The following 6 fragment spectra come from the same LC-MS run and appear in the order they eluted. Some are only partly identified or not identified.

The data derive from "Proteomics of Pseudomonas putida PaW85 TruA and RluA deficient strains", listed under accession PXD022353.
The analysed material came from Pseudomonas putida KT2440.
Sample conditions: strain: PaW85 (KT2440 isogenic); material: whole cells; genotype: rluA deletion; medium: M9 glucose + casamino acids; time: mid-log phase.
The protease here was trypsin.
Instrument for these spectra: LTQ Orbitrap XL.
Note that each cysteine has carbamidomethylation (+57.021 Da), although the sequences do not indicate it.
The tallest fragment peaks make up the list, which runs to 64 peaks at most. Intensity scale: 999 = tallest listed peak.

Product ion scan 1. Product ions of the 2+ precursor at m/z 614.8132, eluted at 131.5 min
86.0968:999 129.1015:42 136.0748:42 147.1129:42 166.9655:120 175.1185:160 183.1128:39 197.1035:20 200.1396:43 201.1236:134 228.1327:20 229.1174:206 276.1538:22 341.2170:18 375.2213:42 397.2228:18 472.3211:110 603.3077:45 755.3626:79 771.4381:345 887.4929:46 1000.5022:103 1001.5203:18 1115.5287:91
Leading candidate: IDNDPWLVQ(+0.98)K (very high, 99%)
Mods: deamidation on Q9 | Formula: C56H85N13O18 | Mass error: -1.4 ppm | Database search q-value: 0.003 | Protein: Elongation factor P (efp, Q88LS0) | Location: 15-24
Peak identities: 86.10 (immonium L/I), 129.10 (y1-H2O), 147.11 (y1), 201.12 (a2), 229.12 (b2), 276.15 (y2), 375.22 (y3), 397.22 (internal-PWL), 771.44 (y6), 1000.50 (y8), 1115.53 (y9)

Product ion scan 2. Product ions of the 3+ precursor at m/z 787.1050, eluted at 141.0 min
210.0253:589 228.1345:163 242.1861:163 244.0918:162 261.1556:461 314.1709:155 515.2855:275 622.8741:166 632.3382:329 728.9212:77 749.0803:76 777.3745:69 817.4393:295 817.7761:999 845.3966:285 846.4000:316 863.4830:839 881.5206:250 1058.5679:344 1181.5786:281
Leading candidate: IKAGFDPTAPDLHLGHTVLINK at M+2 (high, 90%)
Mods: none | Formula: C108H173N29O30 | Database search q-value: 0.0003 | Protein: Tyrosine--tRNA ligase (tyrS, Q88QQ2) | Location: 36-57
Peak identities: 228.13 (internal-IN), 242.19 (b2), 261.16 (y2), 622.87 (y11 2+), 632.34 (b6), 728.92 (y13 2+), 863.48 (y16 2+), 881.52 (y8), 1058.57 (y20 2+)

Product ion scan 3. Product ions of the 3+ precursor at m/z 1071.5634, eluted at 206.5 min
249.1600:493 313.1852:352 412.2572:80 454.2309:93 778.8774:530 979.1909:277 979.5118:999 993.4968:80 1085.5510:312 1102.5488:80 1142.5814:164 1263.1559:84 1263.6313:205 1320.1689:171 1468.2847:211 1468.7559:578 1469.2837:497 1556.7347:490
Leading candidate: LYPSILN(+0.98)QIAIAKTEPGDENNQDISALVGK (very low, 35%) or LYPSILNQ(+0.98)IAIAKTEPGDENNQDISALVGK (very low, 15%)
Peak identities, taking the likeliest candidate: 249.16 (a2), 313.19 (internal-QIA), 778.88 (y15 2+), 979.51 (y28 3+), 993.50 (y19 2+), 1085.55 (y21 2+), 1263.63 (b23 2+), 1320.17 (b24 2+), 1468.76 (y28 2+), 1556.73 (y15)

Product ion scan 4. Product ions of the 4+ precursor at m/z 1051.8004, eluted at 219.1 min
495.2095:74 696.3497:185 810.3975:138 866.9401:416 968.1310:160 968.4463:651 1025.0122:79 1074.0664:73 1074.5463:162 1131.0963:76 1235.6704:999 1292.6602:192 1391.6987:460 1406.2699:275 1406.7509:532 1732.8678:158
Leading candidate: FSKTEVHYGSALAPMLPILVSN(+0.98)DGRLLPQTFEGGTLQSK at M+1 (low, 55%)
Peak identities: 696.35 (b13 2+), 810.40 (b15 2+), 866.94 (b16 2+), 1025.01 (y19 2+), 1074.55 (y20 2+), 1131.10 (y21 2+), 1292.66 (y12), 1391.70 (b13), 1406.75 (y26 2+), 1732.87 (b16)

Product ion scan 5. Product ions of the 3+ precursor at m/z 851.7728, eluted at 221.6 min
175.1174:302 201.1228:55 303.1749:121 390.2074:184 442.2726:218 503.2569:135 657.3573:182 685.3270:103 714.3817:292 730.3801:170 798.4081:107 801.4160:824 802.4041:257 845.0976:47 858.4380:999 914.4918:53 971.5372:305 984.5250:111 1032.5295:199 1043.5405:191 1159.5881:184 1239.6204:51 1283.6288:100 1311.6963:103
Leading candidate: LGEQWAISVEPALGMIGSGSQPVAR (high, 90%)
Mods: none | Formula: C112H181N31O35S | Mass error: -3.6 ppm | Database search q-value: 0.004 | Protein: L-seryl-tRNA(Sec) selenium transferase (selA, Q88QJ8) | Location: 381-405
Peak identities: 175.12 (y1), 201.12 (internal-IS), 442.27 (y4), 657.36 (y6), 685.33 (b6), 714.38 (y7), 798.41 (b7), 801.42 (y8), 858.44 (y9), 971.54 (y10), 984.53 (b9), 1159.59 (y12)

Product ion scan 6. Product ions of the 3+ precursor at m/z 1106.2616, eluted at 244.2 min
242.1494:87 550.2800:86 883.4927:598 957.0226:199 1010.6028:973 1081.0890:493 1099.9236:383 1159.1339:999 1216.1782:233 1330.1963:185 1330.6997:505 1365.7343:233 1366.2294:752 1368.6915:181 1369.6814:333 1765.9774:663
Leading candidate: QLETLANDIGVTFFPSDISQKPVAIAEAAIR at M+2 (high, 85%)
Mods: none | Formula: C149H240N38O47 | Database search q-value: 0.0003 | Protein: Signal recognition particle protein (ffh, Q88MV7) | Location: 147-177
Peak identities: 242.15 (b2), 883.49 (y17 2+), 957.02 (y18 2+), 1010.60 (y10), 1081.09 (y20 2+), 1099.92 (parent-NH3 3+), 1159.13 (y22 2+), 1330.20 (y25 2+), 1330.70 (y25 2+ isotope), 1365.73 (y26 2+), 1366.23 (y26 2+ isotope), 1765.98 (y17)